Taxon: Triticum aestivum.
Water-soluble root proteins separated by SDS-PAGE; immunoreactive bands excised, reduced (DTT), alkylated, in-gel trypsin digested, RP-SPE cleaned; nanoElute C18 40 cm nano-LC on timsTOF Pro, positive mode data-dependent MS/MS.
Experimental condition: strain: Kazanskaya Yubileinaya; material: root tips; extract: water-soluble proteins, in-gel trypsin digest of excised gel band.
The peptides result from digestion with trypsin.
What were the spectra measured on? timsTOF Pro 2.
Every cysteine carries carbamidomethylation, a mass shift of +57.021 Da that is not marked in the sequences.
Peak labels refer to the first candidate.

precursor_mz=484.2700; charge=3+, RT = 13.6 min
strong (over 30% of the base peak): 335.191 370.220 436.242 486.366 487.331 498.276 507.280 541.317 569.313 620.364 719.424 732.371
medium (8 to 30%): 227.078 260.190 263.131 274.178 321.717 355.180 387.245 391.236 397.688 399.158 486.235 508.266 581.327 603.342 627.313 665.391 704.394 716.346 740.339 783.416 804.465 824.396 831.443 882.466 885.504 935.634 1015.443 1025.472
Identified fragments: b5 (569.313) | y5 (507.280) | b6 (732.371) | y4 (436.242) | b4 (498.276) | y6 (620.364) | y3 (335.191) | y7 (719.424) | a5 (541.317) | b3 (370.220) | y6-NH3 (603.342) | b7 (831.443)
Candidate: RVNQAYVIATSTK
Certainty: 99%
Modifications: none
Calculated mass: 1449.7940 Da
Error: -4.0 ppm
Matched intensity: 53%
Measured neutral mass: 1449.788 Da